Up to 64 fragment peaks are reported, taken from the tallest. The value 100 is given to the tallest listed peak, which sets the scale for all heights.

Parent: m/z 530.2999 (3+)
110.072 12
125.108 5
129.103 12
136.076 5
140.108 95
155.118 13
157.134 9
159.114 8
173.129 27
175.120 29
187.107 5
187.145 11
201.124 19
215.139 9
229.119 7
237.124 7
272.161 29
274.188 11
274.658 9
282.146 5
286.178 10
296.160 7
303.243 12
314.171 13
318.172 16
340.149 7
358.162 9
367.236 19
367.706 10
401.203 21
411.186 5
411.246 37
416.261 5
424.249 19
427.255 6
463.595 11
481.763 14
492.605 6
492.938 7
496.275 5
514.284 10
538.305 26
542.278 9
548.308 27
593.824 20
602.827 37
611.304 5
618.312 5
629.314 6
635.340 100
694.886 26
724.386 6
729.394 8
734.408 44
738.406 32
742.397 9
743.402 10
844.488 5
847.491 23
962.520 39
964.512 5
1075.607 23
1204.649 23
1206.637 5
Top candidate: LSK(+56.03)ELDLVSHHVR
Confidence: 0.90
Monoisotopic mass: 1587.8733 Da
Precursor mass error: +2.9 ppm
Intensity explained: 78%
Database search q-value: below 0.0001
Protein's organism: Homo sapiens
Measured neutral mass: 1587.878 Da
Marked peaks: 110.072 is imm H, 159.114 is internal VS-CO, 173.129 is a_2, 175.120 is y_1, 187.107 is internal VS, 201.124 is b_2, 229.119 is internal LD, 272.161 is internal SK(+56.03), 274.188 is y_2, 274.658 is y_4^2, 286.178 is internal K(+56.03)E-CO, 296.160 is internal K(+56.03)E-H2O, 314.171 is internal K(+56.03)E, 318.172 is y_5^2, 340.149 is internal ELD-H2O, 358.162 is internal ELD, 367.236 is b_3-H2O, 367.706 is y_6^2, 401.203 is internal SK(+56.03)E, 411.246 is y_3, 424.249 is y_7^2, 427.255 is internal K(+56.03)EL, 463.595 is y_11^3, 481.763 is y_8^2, 492.605 is y_12^3, 492.938 is y_12^3 iso1, 496.275 is b_4-H2O, 514.284 is b_4, 538.305 is y_9^2, 548.308 is y_4, 593.824 is y_10-H2O^2, 602.827 is y_10^2, 618.312 is y_5-NH3, 635.340 is y_5, 694.886 is y_11^2, 724.386 is b_6-H2O, 729.394 is y_12-H2O^2, 734.408 is y_6, 738.406 is y_12^2, 742.397 is b_6, 847.491 is y_7, 962.520 is y_8, 1075.607 is y_9, 1204.649 is y_10

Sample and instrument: The biological source of the sample is Homo sapiens. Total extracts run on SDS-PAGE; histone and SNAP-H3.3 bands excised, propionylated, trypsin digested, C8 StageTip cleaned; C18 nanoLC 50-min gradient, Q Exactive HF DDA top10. Sample conditions: strain: U2OS; material: cells (histone gel bands from total extract). The protease used was trypsin. Acquired on Q Exactive HF with HCD.